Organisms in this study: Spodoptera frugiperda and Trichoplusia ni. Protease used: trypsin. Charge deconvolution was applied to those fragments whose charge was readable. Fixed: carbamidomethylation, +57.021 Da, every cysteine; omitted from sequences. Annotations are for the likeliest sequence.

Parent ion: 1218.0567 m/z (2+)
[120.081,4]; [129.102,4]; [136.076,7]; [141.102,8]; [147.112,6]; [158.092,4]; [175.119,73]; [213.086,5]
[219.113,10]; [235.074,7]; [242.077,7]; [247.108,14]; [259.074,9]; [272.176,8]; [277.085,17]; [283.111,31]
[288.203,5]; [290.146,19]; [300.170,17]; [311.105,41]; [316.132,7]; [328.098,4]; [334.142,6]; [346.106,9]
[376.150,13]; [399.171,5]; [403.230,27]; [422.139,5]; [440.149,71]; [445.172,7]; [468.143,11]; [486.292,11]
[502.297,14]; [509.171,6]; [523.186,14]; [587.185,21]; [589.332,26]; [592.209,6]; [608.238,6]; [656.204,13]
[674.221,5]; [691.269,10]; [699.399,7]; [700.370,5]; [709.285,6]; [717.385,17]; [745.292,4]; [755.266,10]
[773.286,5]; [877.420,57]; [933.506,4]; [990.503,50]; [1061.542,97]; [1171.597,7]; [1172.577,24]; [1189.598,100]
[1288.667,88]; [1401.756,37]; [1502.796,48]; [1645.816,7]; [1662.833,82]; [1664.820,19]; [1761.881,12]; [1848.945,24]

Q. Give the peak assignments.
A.
175.119 → y1
290.146 → y2
403.230 → y3
502.297 → y4
589.332 → y5
717.385 → y6
877.420 → y7
990.503 → y8
1061.542 → y9
1189.598 → y10
1288.667 → y11
1401.756 → y12
1502.796 → y13
1662.833 → y14
1761.881 → y15
1848.945 → y16
311.105 → b2
440.149 → b3
587.185 → b4
674.221 → b5
773.286 → b6
158.092 → y1-NH3
700.370 → y6-NH3
1171.597 → y10-H2O
1172.577 → y10-NH3
1645.816 → y14-NH3
247.108 → b2-CH4SO
376.150 → b3-CH4SO
422.139 → b3-H2O
523.186 → b4-CH4SO
656.204 → b5-H2O
709.285 → b6-CH4SO
755.266 → b6-H2O
283.111 → a2
745.292 → a6
235.074 → M[Oxidation]S internal
259.074 → EM[Oxidation]-H2O internal
277.085 → EM[Oxidation] internal
316.132 → M[Oxidation]SV-H2O internal
334.142 → M[Oxidation]SV internal
136.076 → imm. Y

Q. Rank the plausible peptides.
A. M[Oxidation]YEM[Oxidation]SVCTLVQALCQSVLDR, 99%